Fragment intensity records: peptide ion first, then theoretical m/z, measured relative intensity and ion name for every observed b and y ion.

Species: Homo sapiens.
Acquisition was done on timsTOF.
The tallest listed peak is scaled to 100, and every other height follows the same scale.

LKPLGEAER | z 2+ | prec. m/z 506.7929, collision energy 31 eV
[339.24,13] b3
[375.20,13] y3
[561.26,16] y5
[674.35,20] y6
[771.40,100] y7
[899.49,10] y8

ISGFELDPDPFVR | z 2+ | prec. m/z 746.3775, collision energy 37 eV
[518.31,76] y4
[534.26,40] b5
[633.34,23] y5
[647.34,23] b6
[730.39,100] y6
[762.37,47] b7
[845.42,42] y7
[958.50,54] y8
[974.45,12] b9
[1071.50,13] b10
[1087.54,24] y9
[1234.61,26] y10
[1291.63,43] y11

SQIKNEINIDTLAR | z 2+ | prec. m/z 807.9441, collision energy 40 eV
[329.18,49] b3
[460.29,56] y4
[688.40,55] y6
[700.36,100] b6
[802.44,61] y7
[813.45,21] b7
[915.53,50] y8
[927.49,9] b8
[1155.60,50] b10
[1158.61,25] y10
[1286.71,24] y11

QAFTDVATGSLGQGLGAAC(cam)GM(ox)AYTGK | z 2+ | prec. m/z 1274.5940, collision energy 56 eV
[347.17,15] b3
[448.22,46] b4
[468.25,38] y4
[539.28,46] y5
[563.25,10] b5
[662.31,39] b6
[733.35,31] b7
[743.34,18] y7
[834.40,100] b8
[891.42,22] b9
[903.37,21] y8
[974.41,41] y9
[978.45,28] b10
[1091.54,27] b11
[1102.47,25] y11
[1215.55,44] y12
[1272.57,37] y13
[1276.62,15] b13
[1503.74,24] b16

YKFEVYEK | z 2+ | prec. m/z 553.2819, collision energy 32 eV
[276.16,17] y2
[292.17,24] b2
[439.22,54] y3
[439.23,13] b3
[538.29,41] y4
[568.28,17] b4
[667.33,34] y5
[667.34,15] b5
[814.40,100] y6
[830.41,11] b6
[942.49,15] y7

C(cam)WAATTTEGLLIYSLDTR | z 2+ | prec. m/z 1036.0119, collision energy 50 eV
[347.12,77] b2
[418.15,56] b3
[489.19,27] b4
[590.24,64] b5
[591.31,23] y5
[754.37,51] y6
[867.46,84] y7
[980.54,100] y8
[1093.63,48] y9
[1150.65,26] y10
[1279.69,39] y11
[1317.65,10] b12
[1380.74,26] y12
[1481.78,9] y13

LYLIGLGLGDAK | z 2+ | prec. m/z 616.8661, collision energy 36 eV
[277.15,30] b2
[333.18,58] y3
[390.20,60] y4
[390.24,49] b3
[503.28,52] y5
[560.30,100] y6
[673.39,93] y7
[730.41,84] y8
[843.49,69] y9
[956.58,72] y10
[1119.64,35] y11

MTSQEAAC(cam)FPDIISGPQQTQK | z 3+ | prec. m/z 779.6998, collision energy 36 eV
[393.71,67] y7^2+
[656.35,34] y12^2+
[729.39,64] y6
[729.88,39] y13^2+
[786.41,100] y7
[873.44,44] y8
[879.33,11] b8
[986.53,36] y9
[1026.40,24] b9
[1238.48,16] b11
[1311.69,16] y12

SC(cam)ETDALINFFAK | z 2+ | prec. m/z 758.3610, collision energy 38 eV
[248.07,55] b2
[365.22,35] y3
[377.11,26] b3
[478.16,60] b4
[512.29,47] y4
[626.33,73] y5
[664.22,30] b6
[739.41,49] y6
[777.31,13] b7
[852.50,49] y7
[923.53,100] y8
[1038.56,28] y9
[1139.61,39] y10
[1151.50,34] b10
[1268.65,7] y11

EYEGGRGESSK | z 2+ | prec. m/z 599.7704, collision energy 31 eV
[321.18,80] y3
[422.16,66] b3
[507.24,36] y5
[692.30,86] b6
[749.32,88] b7
[777.38,34] y8
[878.36,50] b8
[906.43,38] y9
[965.40,60] b9
[1052.43,100] b10

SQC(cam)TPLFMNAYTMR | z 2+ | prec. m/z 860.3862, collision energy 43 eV
[376.13,31] b3
[407.21,100] y3
[477.18,35] b4
[570.27,21] y4
[641.31,27] y5
[687.31,21] b6
[755.35,23] y6
[886.39,21] y7
[1033.46,34] y8
[1146.54,29] y9
[1243.60,18] y10
[1344.64,19] y11
[1504.67,20] y12

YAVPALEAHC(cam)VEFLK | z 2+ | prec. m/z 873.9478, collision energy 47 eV
[235.11,100] b2
[334.18,15] b3
[407.27,86] y3
[502.27,47] b5
[536.31,31] y4
[615.35,54] b6
[635.38,37] y5
[744.39,35] b7
[795.41,48] y6
[932.47,29] y7
[952.49,20] b9
[1003.50,6] y8
[1132.55,35] y9
[1211.59,16] b11
[1245.63,27] y10